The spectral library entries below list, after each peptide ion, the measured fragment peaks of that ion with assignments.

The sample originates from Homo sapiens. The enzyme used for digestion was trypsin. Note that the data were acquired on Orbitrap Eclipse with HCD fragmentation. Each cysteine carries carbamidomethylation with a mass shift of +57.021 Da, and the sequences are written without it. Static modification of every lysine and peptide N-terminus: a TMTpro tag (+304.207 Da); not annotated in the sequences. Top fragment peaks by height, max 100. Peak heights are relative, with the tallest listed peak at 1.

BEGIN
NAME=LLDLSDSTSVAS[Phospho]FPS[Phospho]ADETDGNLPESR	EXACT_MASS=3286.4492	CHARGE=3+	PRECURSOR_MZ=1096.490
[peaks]
112.851|0.08
112.872|0.09
112.889|0.10
112.892|0.14
112.895|0.11
112.913|0.08
112.917|0.11
119.206|0.09
119.250|0.12
119.253|0.13
119.256|0.10
119.259|0.10
119.269|0.09
119.284|0.10
119.293|0.11
141.917|0.11
141.921|0.10
141.962|0.10
141.984|0.08
148.800|0.10
148.809|0.16
148.813|0.15
148.818|0.29
148.823|0.32
148.827|0.32
148.832|0.72
148.838|0.73
148.842|0.32
148.847|0.31
148.852|0.24
148.857|0.15
148.861|0.13
148.870|0.09
148.875|0.11
148.879|0.09
150.924|0.12
150.928|0.13
150.967|0.09
150.973|0.11
160.821|0.09
160.826|0.11
160.863|0.09
160.875|0.09
175.118|0.10 [y1]
181.608|0.12
181.613|0.95
181.620|0.16
181.623|0.14
181.626|0.15
183.770|0.12
183.775|0.10
183.857|0.08
197.128|0.11
197.177|0.09
214.610|0.10
217.096|0.13
228.625|0.09
228.634|0.09
232.312|0.09
247.286|0.08
247.334|0.11
258.525|0.09
262.150|0.32 [y2]
319.399|0.09
323.708|0.10
364.610|0.08
380.249|0.14
414.761|0.15
418.297|0.29 [b1]
422.974|0.09
471.218|0.16 [y4-NH3]
472.274|0.11
488.245|1.00 [y4]
531.382|0.16 [b2]
557.311|0.10
601.329|0.23 [y5]
646.409|1.00 [b3]
678.912|0.10
679.675|0.09
759.491|0.42 [b4]
772.393|0.68 [y7]
840.128|0.08
846.526|0.19 [b5]
887.418|0.18 [y8]
961.550|0.47 [b6]
988.466|0.20 [y9]
1030.571|0.10 [b7-H2O]
1048.581|0.18 [b7]
1117.506|0.14 [y10]
1121.626|0.09
1200.634|0.17
1218.648|0.26 [b9-H2O]
1232.535|0.17 [y11]
1236.660|0.16 [b9]
1317.722|0.14 [b10-H2O]
1335.737|0.09 [b10]
1400.592|0.25
1469.646|0.32 [y14-H3PO4]
1810.647|0.10
1984.738|0.10
END
Reliability: 95%

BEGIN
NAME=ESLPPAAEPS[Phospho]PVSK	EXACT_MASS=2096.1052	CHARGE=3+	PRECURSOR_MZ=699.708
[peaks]
110.071|0.03
139.086|0.02
167.081|0.33
167.117|0.01 [internal PP-CO]
169.097|0.02 [internal PA]
169.133|0.08 [internal PV-CO]
175.118|0.02
181.613|0.03
191.081|0.01
195.076|0.37
195.112|0.02 [internal PP]
197.128|0.03 [internal PV]
230.170|0.04
232.176|0.01
233.180|0.03
237.063|0.02 [internal PS[Phospho]-CO]
238.155|0.02
240.134|0.03 [internal PAA]
264.134|0.01
265.058|0.13 [internal PS[Phospho]]
266.149|0.20 [internal PPA]
278.182|0.01
279.133|0.01
284.160|0.01 [internal PVS]
294.144|0.09
305.214|0.04 [tag ion]
309.191|0.03
322.187|0.07
335.207|0.04
337.186|0.11 [internal PPAA]
341.181|0.01
347.171|0.02
358.735|0.01 [y4-H2O++]
363.166|0.01
363.202|0.01
366.216|0.06
367.740|0.08 [y4++]
369.176|0.04 [internal PAAE]
375.165|0.02
381.176|0.03
388.288|0.03
402.251|0.09 [y5-H3PO4++]
406.262|0.02 [a1]
407.243|0.03
414.742|0.03
416.248|0.09
433.184|0.03
434.257|0.15 [b1]
438.234|0.08
442.273|0.02
446.239|0.02
450.262|0.01
450.777|0.08 [y6-H3PO4++]
451.320|0.24 [y1]
461.179|0.02 [internal PS[Phospho]PV]
466.229|0.21 [internal PPAAE]
471.782|0.01
493.294|0.04 [a2]
499.765|0.07 [y6++]
503.279|0.06 [b2-H2O]
515.304|0.02
520.286|0.01
520.342|0.03 [y2-H2O]
521.289|0.41 [b2]
537.349|0.03
538.352|1.00 [y2]
572.372|0.01
588.367|0.03
604.362|0.02
606.378|0.22 [a3]
616.362|0.14 [b3-H2O]
619.409|0.02 [y3-H2O]
632.303|0.02
633.370|0.03
634.372|0.84 [b3]
637.420|0.23 [y3]
647.404|0.02
650.870|0.02
683.386|0.02 [y11-H3PO4++]
722.345|0.02
731.425|0.07 [b4]
734.472|0.21 [y4]
803.494|0.04 [y5-H3PO4]
813.478|0.02
830.484|0.01
831.488|0.45
837.372|0.02
871.519|0.02 [a6]
899.514|0.07 [b6]
900.544|0.06 [y6-H3PO4]
942.556|0.01 [a7]
966.413|0.02
970.550|0.06 [b7]
1071.597|0.02 [a8]
1099.592|0.11 [b8]
END
Reliability: 99%

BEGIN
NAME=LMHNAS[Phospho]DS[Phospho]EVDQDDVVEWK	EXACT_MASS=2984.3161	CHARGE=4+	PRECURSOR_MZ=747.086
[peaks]
110.071|0.06 [Imm-H]
136.075|0.32
159.091|0.31 [Imm-W]
165.054|0.06
170.060|0.04
181.613|0.11
182.081|0.06
187.107|0.04
201.123|0.08 [internal EV-CO]
227.066|0.06
229.118|0.07 [internal EV]
230.170|0.11
233.180|0.06
244.092|0.15 [internal DQ]
270.123|0.10
280.107|0.04
295.165|0.04
305.214|0.11 [tag ion]
310.690|0.20 [y2-NH3++]
319.203|0.04 [y2++]
323.225|0.05
341.108|0.05
342.092|0.10
343.702|0.05 [b3++]
359.119|0.12 [internal DQD]
388.288|0.04
397.098|0.04
400.724|0.11 [b4++]
418.298|0.15 [b1]
420.241|0.03
420.766|0.08
436.242|0.12 [b5++]
450.317|0.04
451.319|1.00 [y1]
452.282|0.08
457.119|0.08
470.753|0.07 [b6-H3PO4++]
474.146|0.09 [internal DQDD]
508.341|0.06
528.266|0.19 [b7-H3PO4++]
549.338|0.19 [b2]
562.777|0.14
577.254|0.09 [b7++]
580.340|0.17
581.307|0.08
611.765|0.09 [b8-H3PO4++]
613.300|0.07
618.302|0.08
618.790|0.06
627.298|0.41
637.398|0.69 [y2]
658.402|0.04 [a3]
662.289|0.07
662.835|0.11
676.286|0.39 [b9-H3PO4++]
676.832|0.16
683.804|0.07
684.306|0.14
686.396|0.19 [b3]
711.823|0.15
714.738|0.06
718.429|0.08
725.341|0.04
725.823|0.17 [b10-H3PO4++]
734.345|0.23
743.356|0.05
743.404|0.08
760.811|0.07
766.440|0.35 [y3]
771.467|0.06
775.312|0.07
783.333|0.16 [b11-H3PO4++]
783.835|0.23 [b11-H3PO4++ isotope]
792.348|0.04
798.373|0.05
798.876|0.09
800.440|0.17 [b4]
817.497|0.05
832.321|0.07 [b11++]
847.869|0.04
855.887|0.08
865.509|0.12 [y4]
871.475|0.09 [b5]
872.445|0.14
896.860|0.05
904.397|0.05
904.891|0.14
913.400|0.22
913.901|0.31
927.493|0.03
940.497|0.05 [b6-H3PO4]
953.880|0.07
962.388|0.18 [b14-H3PO4++]
962.890|0.32 [b14-H3PO4++ isotope]
1011.376|0.04 [b14++]
1011.876|0.07 [b14++ isotope]
1032.475|0.04
1055.522|0.06 [b7-H3PO4]
1161.601|0.05
1203.538|0.05
END
Reliability: 99%

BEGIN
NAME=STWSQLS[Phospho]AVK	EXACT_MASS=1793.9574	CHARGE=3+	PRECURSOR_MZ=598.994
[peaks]
110.071|0.04
120.080|0.02
136.075|0.03
141.065|0.02
159.091|0.20 [Imm-W]
167.081|0.03
181.060|0.02
181.611|0.03
181.617|0.09
183.112|0.04
187.086|0.04
195.076|0.01
197.128|0.02
198.087|0.02 [internal SQ-H2O]
212.139|0.02
213.087|0.02
216.097|0.09 [internal SQ]
225.123|0.02
226.154|0.03
230.113|0.02
230.169|0.07
231.097|0.02
232.176|0.02
233.179|0.04
240.134|0.02
241.081|0.02
254.149|0.03
266.149|0.02
293.160|0.02
294.144|0.03
305.214|0.12 [tag ion]
311.170|0.05
316.171|0.04
325.177|0.02
326.192|0.05
331.185|0.03
337.186|0.07
340.190|0.13
345.726|0.03 [y4-H3PO4++]
362.235|0.02
365.181|0.02
374.235|0.02
374.700|0.02
381.176|0.04
383.214|0.02
383.706|0.04
388.287|0.05
392.246|0.11 [b1]
398.202|0.02
402.268|0.03 [y5-H3PO4++]
406.261|0.02
436.254|0.02
438.729|0.02
449.268|0.02
450.317|0.03
451.319|1.00 [y1]
457.292|0.02
461.303|0.02
465.299|0.04 [a2]
475.283|0.09 [b2-H2O]
493.293|0.41 [b2]
500.823|0.03
504.277|0.02
510.319|0.02
521.268|0.02
529.782|0.02
535.359|0.02
538.786|0.02
550.316|0.02
550.388|0.33 [y2]
551.303|0.02
551.795|0.04
560.308|0.10
562.314|0.03
580.362|0.02
609.351|0.02
619.336|0.13
621.424|0.08 [y3]
637.346|0.10
651.377|0.14 [a3]
661.362|0.06 [b3-H2O]
679.372|0.32 [b3]
690.445|0.17 [y4-H3PO4]
708.456|0.03
709.404|0.02
718.440|0.15
731.400|0.02
738.409|0.04 [a4]
747.393|0.02
748.393|0.16 [b4-H2O]
765.415|0.01
766.403|0.22 [b4]
783.429|0.05
788.421|0.03 [y4]
803.529|0.11 [y5-H3PO4]
866.465|0.05 [a5]
876.450|0.09 [b5-H2O]
894.460|0.23 [b5]
914.560|0.02
1076.563|0.02 [b7-H3PO4]
END
Reliability: 99%